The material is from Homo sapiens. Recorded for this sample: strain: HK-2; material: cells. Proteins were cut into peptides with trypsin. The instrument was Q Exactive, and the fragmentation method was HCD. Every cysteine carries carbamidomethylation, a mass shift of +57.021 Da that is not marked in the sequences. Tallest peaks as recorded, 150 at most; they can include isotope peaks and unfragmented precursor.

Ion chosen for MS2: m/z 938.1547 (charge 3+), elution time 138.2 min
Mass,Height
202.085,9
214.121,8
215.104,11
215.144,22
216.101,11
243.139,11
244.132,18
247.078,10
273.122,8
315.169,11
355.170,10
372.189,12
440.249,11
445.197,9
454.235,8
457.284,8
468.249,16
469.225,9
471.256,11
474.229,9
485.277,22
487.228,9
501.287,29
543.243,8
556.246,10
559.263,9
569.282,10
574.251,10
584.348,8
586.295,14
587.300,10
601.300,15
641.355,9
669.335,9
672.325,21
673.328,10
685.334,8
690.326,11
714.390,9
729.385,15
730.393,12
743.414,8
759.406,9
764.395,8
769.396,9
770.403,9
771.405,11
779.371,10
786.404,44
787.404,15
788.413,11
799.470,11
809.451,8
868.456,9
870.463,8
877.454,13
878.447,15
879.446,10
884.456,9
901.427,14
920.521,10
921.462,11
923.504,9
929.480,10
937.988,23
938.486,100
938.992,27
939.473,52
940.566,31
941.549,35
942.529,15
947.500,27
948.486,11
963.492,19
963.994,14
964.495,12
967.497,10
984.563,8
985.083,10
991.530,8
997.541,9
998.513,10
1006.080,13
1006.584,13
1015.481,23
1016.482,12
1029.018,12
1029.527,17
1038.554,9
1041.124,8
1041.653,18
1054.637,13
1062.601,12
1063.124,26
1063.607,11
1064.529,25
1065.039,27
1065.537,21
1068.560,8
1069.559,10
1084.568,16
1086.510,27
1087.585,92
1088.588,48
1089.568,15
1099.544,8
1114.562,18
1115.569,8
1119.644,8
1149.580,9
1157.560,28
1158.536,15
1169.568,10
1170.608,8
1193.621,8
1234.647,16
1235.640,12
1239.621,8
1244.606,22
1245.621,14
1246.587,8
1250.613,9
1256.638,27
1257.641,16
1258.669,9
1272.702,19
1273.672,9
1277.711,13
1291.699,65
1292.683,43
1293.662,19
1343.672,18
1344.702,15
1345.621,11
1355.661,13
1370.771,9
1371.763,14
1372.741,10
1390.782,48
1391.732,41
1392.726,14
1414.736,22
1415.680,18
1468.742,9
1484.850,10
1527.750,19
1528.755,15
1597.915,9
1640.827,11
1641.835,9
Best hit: VDVNSAVAMGEVILAVCHPDCITTIK, probability 0.90
Mods: only the fixed ones
Explained intensity: 13%
Bonds covered: 11 of 25
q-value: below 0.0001
Organism: Homo sapiens
Precursor neutral mass: 2811.442 Da
Residues whose order the peaks leave open: V1-D2, V3-S5, G10-E11, L14-A15, V16-H18, P19-K26
Peak annotations:
b2: 215.10
b6: 586.30
b6 M+1: 587.30
y11(2+): 672.33
y13(2+): 764.40
y15(2+): 870.46
y8-H2O: 929.48
y8: 947.50
y17(2+): 963.49
y17(2+) M+1: 963.99
y17(2+) M+2: 964.50
y18(2+): 1029.02
y18(2+) M+1: 1029.53
y19(2+): 1064.53
y19(2+) M+1: 1065.04
y19(2+) M+2: 1065.54
y21(2+): 1149.58
y13: 1527.75
y13 M+1: 1528.76
y14: 1640.83
y14 M+1: 1641.84